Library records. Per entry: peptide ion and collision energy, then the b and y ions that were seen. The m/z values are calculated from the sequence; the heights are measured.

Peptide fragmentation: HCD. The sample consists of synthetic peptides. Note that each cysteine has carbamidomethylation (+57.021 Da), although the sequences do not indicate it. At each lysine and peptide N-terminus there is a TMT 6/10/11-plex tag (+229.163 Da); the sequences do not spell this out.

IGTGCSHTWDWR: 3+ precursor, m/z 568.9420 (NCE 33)
175.119|10 [y1+] / 343.254|4 [b1+] / 361.198|100 [y2+] / 400.276|2 [b2+] / 450.709|3 [y6++] / 471.737|10 [b7++] / 476.225|3 [y3+] / 494.225|1 [y7++] /
501.323|3 [b3+] / 522.261|11 [b8++] / 558.345|7 [b4+] / 615.300|1 [b9++] / 662.305|9 [y4+] / 672.814|23 [b10++] / 718.376|8 [b5+] / 763.352|16 [y5+] /
805.408|13 [b6+] / 900.411|2 [y6+]

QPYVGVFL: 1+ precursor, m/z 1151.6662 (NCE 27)
279.170|3 [y2+] / 358.229|100 [b1+] / 455.282|6 [b2+] / 534.329|4 [y5+] / 618.345|40 [b3+] / 717.413|79 [b4+] / 774.435|36 [b5+] / 794.445|63 [y7+] /
873.503|80 [b6+] / 1020.572|38 [b7+]

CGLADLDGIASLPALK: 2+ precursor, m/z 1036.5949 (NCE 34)
376.276|46 [y1+] / 390.201|16 [b1+] / 447.222|9 [b2+] / 489.360|19 [y2+] / 560.306|19 [b3+] / 560.397|3 [y3+] / 631.344|16 [b4+] / 657.450|100 [y4+] /
746.370|46 [b5+] / 770.534|9 [y5+] / 857.566|14 [y6+] / 859.455|9 [b6+] / 928.603|17 [y7+] / 974.481|41 [b7+] / 1031.503|12 [b8+] / 1041.687|2 [y8+] /
1098.708|22 [y9+] / 1144.587|11 [b9+] / 1213.735|4 [y10+] / 1215.624|8 [b10+] / 1302.656|7 [b11+] / 1326.819|7 [y11+] / 1415.740|7 [b12+] / 1441.846|2 [y12+] /
1512.883|2 [y13+] / 1583.830|2 [b14+]

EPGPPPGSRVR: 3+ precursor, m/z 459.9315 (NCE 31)
175.119|14 [y1+] / 274.187|1 [y2+] / 336.201|2 [y6++] / 359.213|25 [b1+] / 384.727|7 [y7++] / 433.254|10 [y8++] / 456.266|1 [b2+] / 461.764|3 [y9++] /
510.291|56 [y10++] / 513.287|100 [b3+] / 552.804|7 [b9++] / 574.342|5 [y5+] / 602.338|5 [b10++] / 610.340|7 [b4+] / 671.395|33 [y6+] / 768.448|20 [y7+]

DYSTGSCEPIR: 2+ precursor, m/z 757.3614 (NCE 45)
175.119|100 [y1+] / 288.203|5 [y2+] / 345.197|99 [b1+] / 385.256|87 [y3+] / 508.260|26 [b2+] / 514.298|6 [y4+] / 595.292|27 [b3+] / 674.329|4 [y5+] /
696.340|14 [b4+] / 753.362|20 [b5+] / 761.361|3 [y6+] / 818.383|6 [y7+] / 840.394|16 [b6+] / 919.430|4 [y8+] / 1000.424|7 [b7+] / 1006.462|6 [y9+] /
1129.467|4 [b8+] / 1169.526|14 [y10+] / 1339.604|1 [b10+]

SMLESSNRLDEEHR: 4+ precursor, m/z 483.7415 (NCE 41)
156.593|2 [y2++] / 175.119|47 [y1+] / 312.178|38 [y2+] / 317.202|72 [b1+] / 441.220|8 [y3+] / 448.243|100 [b2+] / 477.741|2 [y7++] / 534.763|4 [y8++] /
561.327|33 [b3+] / 570.263|18 [y4+] / 578.279|10 [y9++] / 621.795|26 [y10++] / 681.848|1 [b10++] / 685.290|11 [y5+] / 686.316|13 [y11++] / 690.369|8 [b4+] /
742.858|2 [y12++] / 798.374|10 [y6+]

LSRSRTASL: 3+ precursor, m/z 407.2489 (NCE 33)
132.102|100 [y1+] / 219.134|71 [y2+] / 274.164|18 [y5++] / 293.697|41 [b3++] / 337.213|3 [b4++] / 343.254|24 [b1+] / 395.730|6 [y7++] / 415.264|12 [b5++] /
430.286|12 [b2+] / 439.246|24 [y8++] / 465.788|6 [b6++] / 501.306|12 [b7++] / 544.822|15 [b8++] / 547.320|15 [y5+] / 634.352|38 [y6+]

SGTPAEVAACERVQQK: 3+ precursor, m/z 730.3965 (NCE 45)
317.202|34 [b1+] / 374.224|48 [b2+] / 376.276|51 [y1+] / 444.285|11 [y5++] / 475.271|94 [b3+] / 504.334|30 [y2+] / 508.806|4 [y6++] / 588.821|3 [y7++] /
624.340|5 [y8++] / 632.393|27 [y3+] / 643.361|48 [b5+] / 659.859|3 [y9++] / 709.393|8 [y10++] / 729.864|5 [b12++] / 731.461|24 [y4+] / 772.404|100 [b6+] /
809.433|3 [y12++] / 857.959|17 [y13++] / 871.472|23 [b7+] / 887.562|6 [y5+] / 936.994|3 [y15++] / 942.509|20 [b8+] / 1013.547|12 [b9+] / 1173.577|3 [b10+] /
1176.636|6 [y7+] / 1247.673|9 [y8+] / 1318.710|14 [y9+] / 1417.778|8 [y10+] / 1546.821|5 [y11+] / 1557.789|14 [b13+] / 1617.858|3 [y12+] / 1714.911|7 [y13+]